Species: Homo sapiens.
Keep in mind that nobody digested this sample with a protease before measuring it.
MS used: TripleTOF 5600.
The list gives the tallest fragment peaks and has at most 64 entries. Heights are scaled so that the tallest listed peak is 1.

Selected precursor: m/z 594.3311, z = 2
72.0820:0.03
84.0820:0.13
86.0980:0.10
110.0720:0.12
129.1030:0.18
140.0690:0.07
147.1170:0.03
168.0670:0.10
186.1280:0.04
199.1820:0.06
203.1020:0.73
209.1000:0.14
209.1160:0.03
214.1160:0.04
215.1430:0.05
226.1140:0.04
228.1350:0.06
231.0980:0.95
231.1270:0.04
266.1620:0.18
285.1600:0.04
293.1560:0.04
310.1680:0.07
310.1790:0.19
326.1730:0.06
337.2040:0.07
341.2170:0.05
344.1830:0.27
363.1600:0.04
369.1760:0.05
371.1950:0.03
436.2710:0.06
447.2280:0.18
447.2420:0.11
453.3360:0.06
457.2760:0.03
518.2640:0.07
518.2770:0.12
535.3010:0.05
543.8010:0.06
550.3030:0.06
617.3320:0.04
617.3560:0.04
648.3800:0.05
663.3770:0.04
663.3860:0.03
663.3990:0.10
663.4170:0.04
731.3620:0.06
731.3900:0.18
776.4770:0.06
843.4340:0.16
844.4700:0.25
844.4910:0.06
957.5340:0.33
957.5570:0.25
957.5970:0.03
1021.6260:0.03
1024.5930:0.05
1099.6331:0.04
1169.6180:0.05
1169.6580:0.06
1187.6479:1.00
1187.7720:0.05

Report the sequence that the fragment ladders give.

Neutral mass 1186.648 Da (precursor m/z 594.3311, 2+).

y series read C-terminus first; origin at water plus a proton (19.018):
y2 310.1790: +291.1612 = possibly K + Y (order not shown)
y3 447.2420: +137.0630 = H
y4 518.2770: +71.0350 = A
y5 617.3320: +99.0550 = V
y6 731.3900: +114.0580 = N
y7 844.4700: +113.0800 = L/I
y8 957.5570: +113.0870 = L/I
Step from the last y ion to MH+: 230.10 = possibly E + T, or M + V (order not shown)

b ions read from the N-terminal end; the starting point is a proton (1.007):
b2 231.0980: +230.0907 = possibly E + T, or M + V (order not shown)
b3 344.1830: +113.0850 = L/I

These steps get as far as [230.0907]LLNVAH[291.1612], leaving the gaps open. L stands for leucine or isoleucine, which have the same mass.

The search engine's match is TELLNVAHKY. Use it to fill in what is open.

230.0907 = TE (calculated 230.090)
291.1612 = KY (calculated 291.158)
Peptide mass: 1186.635 Da (calculated).

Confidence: 99%
Peak annotations: 72.0820 = V immonium, 84.0820 = K-NH3 immonium, 86.0980 = L/I immonium, 110.0720 = H immonium, 203.1020 = a2, 228.1350 = internal LN, 231.0980 = b2, 266.1620 = internal HK, 310.1790 = y2, 326.1730 = b3-H2O, 341.2170 = internal LLN, 344.1830 = b3, 436.2710 = internal VAHK, 447.2420 = y3, 518.2770 = y4, 543.8010 = y9++, 617.3320 = y5, 731.3900 = y6, 844.4700 = y7, 957.5570 = y8, 1187.6479 = parent